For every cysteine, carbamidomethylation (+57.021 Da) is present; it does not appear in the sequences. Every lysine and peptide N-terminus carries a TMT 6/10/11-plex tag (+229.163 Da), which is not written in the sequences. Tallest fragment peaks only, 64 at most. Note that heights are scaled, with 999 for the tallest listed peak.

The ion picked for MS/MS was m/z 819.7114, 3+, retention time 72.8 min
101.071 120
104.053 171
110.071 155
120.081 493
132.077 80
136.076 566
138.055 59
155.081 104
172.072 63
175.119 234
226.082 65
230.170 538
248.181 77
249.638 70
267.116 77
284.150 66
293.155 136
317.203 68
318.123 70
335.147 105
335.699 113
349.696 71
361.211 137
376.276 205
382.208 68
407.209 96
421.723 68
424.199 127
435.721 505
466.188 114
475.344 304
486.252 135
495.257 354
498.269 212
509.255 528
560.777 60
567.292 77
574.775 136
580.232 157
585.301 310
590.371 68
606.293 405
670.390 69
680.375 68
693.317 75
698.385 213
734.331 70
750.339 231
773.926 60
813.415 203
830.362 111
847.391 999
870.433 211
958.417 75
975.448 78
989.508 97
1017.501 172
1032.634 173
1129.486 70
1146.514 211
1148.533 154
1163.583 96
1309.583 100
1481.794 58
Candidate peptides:
  MHSIN[Deamidated]GFMYGNQPGLNMCR (99%)
Chemical formula: C101[13C]4H162N29[15N]O30S4; Matched intensity: 77%; Backbone bonds with an ion: 17 of 18; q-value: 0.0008; Neutral mass: 2456.112 Da; Residues whose order the peaks leave open: G10-N11
Marked peaks: 101.071: imm Q, 104.053: imm M, 110.071: imm H, 120.081: imm F, 136.076: imm Y, 155.081: int(PG), 172.072: int(GN), 175.119: y1, 230.170: cleaved tag, 249.638: b2^2, 284.150: b3-H2O^2, 293.155: b3^2, 318.123: y2-NH3, 335.147: y2, 349.696: b4^2, 361.211: b1, 382.208: int(PGLN), 407.209: b5^2, 424.199: y7^2, 435.721: b6^2, 466.188: y3, 498.269: b2, 509.255: b7^2, 567.292: b3-H2O, 574.775: b8^2, 580.232: y4, 585.301: b3, 670.390: a4, 680.375: b4-H2O, 693.317: y5, 698.385: b4, 750.339: y6, 813.415: b5, 830.362: y7-NH3, 847.391: y7, 870.433: b6, 958.417: y8-NH3, 975.448: y8, 989.508: a7, 1017.501: b7, 1129.486: y10-NH3, 1146.514: y10, 1148.533: b8, 1309.583: y11

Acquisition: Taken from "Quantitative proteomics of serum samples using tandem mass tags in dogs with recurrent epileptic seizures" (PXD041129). The specimen is from Canis lupus. Serum proteomes of dogs were compared across four groups: healthy controls, idiopathic epilepsy with antiepileptic medication, idiopathic epilepsy without medication, and structural epilepsy. Samples were labeled with TMT six-plex and pooled with an internal standard. Recorded for this sample: material: serum. Enzyme used for proteolysis: trypsin. The instrument in this experiment was Q Exactive.